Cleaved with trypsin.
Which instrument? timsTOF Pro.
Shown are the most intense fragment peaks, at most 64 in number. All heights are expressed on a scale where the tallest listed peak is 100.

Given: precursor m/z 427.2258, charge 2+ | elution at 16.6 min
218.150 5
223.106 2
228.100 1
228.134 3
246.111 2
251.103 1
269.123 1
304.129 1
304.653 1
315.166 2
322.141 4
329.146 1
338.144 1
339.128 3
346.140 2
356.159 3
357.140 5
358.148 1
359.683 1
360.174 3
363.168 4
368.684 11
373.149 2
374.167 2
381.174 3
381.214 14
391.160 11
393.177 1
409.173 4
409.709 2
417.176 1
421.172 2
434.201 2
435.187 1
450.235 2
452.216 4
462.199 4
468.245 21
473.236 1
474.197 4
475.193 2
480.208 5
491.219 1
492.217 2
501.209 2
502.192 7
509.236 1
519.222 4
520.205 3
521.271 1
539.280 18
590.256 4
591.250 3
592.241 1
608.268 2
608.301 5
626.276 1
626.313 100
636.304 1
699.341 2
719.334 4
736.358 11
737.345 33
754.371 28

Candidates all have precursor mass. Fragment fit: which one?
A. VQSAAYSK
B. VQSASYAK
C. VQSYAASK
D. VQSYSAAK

B. Series b and y, matched ions: 6 for A, 10 for B, 5 for C and 7 for D.

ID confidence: 99%
Explained peaks: y2 at 218.150 | internal-SY-CO at 223.106 | b2 at 228.134 | internal-SY at 251.103 | internal-ASY-H2O at 304.129 | y6-H2O^2+ at 304.653 | b3 at 315.166 | internal-ASY at 322.141 | y7-H2O^2+ at 368.684 | internal-QSAS at 374.167 | y3 at 381.214 | internal-ASYA at 393.177 | internal-SASY at 409.173 | y4-H2O at 450.235 | y4 at 468.245 | b5 at 473.236 | y5-H2O at 521.271 | y5 at 539.280 | y6-H2O at 608.301 | y6 at 626.313 | b6 at 636.304 | y7-H2O at 736.358 | y7-NH3 at 737.345 | y7 at 754.371